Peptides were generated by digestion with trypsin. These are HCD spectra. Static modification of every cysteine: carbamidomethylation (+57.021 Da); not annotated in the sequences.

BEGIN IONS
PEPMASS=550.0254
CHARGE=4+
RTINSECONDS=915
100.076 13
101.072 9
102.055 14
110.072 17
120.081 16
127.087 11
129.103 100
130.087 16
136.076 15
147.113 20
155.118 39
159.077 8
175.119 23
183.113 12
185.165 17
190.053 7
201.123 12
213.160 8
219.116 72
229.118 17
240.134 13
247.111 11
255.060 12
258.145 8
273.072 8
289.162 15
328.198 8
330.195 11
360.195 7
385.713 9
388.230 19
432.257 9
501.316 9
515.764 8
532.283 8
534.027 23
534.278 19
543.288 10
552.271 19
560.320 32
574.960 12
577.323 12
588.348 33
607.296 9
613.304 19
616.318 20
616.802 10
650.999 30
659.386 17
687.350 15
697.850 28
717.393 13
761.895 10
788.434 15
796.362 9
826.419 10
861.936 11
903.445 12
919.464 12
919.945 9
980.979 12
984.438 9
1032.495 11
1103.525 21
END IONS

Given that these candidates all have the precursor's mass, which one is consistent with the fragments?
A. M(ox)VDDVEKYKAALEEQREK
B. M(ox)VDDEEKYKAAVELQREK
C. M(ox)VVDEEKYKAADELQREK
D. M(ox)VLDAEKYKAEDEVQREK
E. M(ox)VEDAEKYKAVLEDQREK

Answer: D
Matching b and y ions: 5 for A, 5 for B, 5 for C, 20 for D and 5 for E.

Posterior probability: 99%
What each peak is:
147.113,y1
432.257,y3
560.320,y4
659.386,y5
330.195,y5++
788.434,y6
903.445,y7
1032.495,y8
1103.525,y9
552.271,y9++
616.318,y10++
697.850,y11++
761.895,y12++
826.419,y13++
861.936,y14++
574.960,y14+++
613.304,y15+++
650.999,y16+++
247.111,b2
360.195,b3
129.103,y1-H2O
130.087,y1-NH3
258.145,y2-H2O
543.288,y4-NH3
385.713,y6-H2O++
183.113,b2-CH4SO
219.116,a2
534.027,prec-CH4SO++++
185.165,int. VL-CO
201.123,int. LD-CO
213.160,int. VL
229.118,int. LD
101.072,Q immonium
102.055,E immonium
136.076,Y immonium
534.278,prec-CH4SO++++ isotope